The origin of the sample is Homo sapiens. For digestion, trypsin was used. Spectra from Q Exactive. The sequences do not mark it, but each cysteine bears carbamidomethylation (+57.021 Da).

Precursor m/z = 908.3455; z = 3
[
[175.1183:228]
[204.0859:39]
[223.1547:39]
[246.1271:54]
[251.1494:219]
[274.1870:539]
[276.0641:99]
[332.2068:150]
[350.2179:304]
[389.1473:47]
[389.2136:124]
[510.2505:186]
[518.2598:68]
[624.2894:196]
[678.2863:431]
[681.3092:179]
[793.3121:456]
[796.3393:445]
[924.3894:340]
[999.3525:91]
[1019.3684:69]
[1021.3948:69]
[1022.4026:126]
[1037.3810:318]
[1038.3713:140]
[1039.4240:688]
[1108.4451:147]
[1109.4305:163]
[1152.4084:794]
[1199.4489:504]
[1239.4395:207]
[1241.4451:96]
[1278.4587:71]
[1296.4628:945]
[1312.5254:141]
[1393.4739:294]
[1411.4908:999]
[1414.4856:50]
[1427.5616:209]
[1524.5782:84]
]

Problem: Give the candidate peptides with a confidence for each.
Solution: HLVCNGDQDCLDGSDEDDCEDVR - 99%

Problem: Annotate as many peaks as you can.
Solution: {"y1": 175.1183, "a2": 223.1547, "b2": 251.1494, "y2": 274.1870, "internal DC": 276.0641, "b3-H2O": 332.2068, "b3": 350.2179, "internal DCL": 389.1473, "y3": 389.2136, "b4": 510.2505, "y4": 518.2598, "b5": 624.2894, "y5": 678.2863, "b6": 681.3092, "y6": 793.3121, "b7": 796.3393, "b8": 924.3894, "y8-H2O": 1019.3684, "b9-NH3": 1022.4026, "y8": 1037.3810, "b9": 1039.4240, "y9": 1152.4084, "b10": 1199.4489, "y10": 1239.4395, "y11-H2O": 1278.4587, "y11": 1296.4628, "y12-H2O": 1393.4739, "y12": 1411.4908, "b12": 1427.5616, "y13": 1524.5782}

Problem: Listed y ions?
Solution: y1, y2, y3, y4, y5, y6, y8, y9, y10, y11, y12 and y13.

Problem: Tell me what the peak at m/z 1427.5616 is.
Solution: The ion b12 accounts for m/z 1427.5616: the first 12 residues (HLVCNGDQDCLD), charge 1+.